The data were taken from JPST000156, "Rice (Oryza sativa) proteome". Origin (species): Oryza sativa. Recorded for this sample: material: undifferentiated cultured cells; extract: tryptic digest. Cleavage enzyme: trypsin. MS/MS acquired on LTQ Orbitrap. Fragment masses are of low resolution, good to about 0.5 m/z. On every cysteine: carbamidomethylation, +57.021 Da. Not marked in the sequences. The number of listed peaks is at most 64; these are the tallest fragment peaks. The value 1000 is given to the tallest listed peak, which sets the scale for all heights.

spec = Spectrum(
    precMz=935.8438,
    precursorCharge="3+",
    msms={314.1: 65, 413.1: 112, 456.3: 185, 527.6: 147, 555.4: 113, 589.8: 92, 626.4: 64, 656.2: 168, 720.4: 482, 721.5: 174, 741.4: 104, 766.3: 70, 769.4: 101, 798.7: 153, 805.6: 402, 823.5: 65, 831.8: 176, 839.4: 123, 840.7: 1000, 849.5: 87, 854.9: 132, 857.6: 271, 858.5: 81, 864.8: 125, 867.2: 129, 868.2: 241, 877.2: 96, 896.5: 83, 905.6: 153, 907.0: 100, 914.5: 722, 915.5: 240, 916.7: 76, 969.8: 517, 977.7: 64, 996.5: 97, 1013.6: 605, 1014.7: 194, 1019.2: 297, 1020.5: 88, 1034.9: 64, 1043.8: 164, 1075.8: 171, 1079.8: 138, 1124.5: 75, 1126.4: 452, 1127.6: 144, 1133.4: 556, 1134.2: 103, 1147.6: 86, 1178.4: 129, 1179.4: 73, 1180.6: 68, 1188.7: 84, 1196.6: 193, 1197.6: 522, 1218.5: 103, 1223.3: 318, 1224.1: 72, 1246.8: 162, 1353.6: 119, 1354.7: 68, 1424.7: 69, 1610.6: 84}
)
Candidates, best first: {"[+42.0106]-GDVVKDLVAGTVGGAANLIVGHPFDTIK": 0.99}
Modifications: acetylation on the N-terminus; Molecular formula: C126H205N33O39; Precursor error: +0.8 ppm; Share of listed intensity explained: 79%; Bond coverage: 18 of 27; Species: Oryza sativa; Order taken from the database: G1-D2, A9-G10, G13-A15, A16-L18, P23-D25, I27-K28
Peak labels: b3 = 314.1; b4 = 413.1; b6 or b14++ = 656.2; y6 = 720.4; y6 iso1 = 721.5; a7 = 741.4; b7 = 769.4; y24+++ = 798.7; y16++ = 805.6; y7-H2O = 839.4; b18++ = 840.7; b26+++ = 849.5; y17++ = 854.9; y7 = 857.6; y7 iso1 = 858.5; y26+++ = 864.8; b8 = 868.2; y8-H2O or y18-H2O++ = 896.5; y18++ = 905.6; y8 = 914.5; y8 iso1 = 915.5; y20++ = 969.8; b10 = 996.5; y9 = 1013.6; y9 iso1 = 1014.7; y21++ = 1019.2; b22++ = 1043.8; y22++ = 1075.8; y10 = 1126.4; y10 iso1 = 1127.6; y23++ = 1133.4; b12 = 1196.6; y24++ = 1197.6; b25++ = 1223.3; y25++ = 1246.8; y12 or y27++ = 1353.6; y13 = 1424.7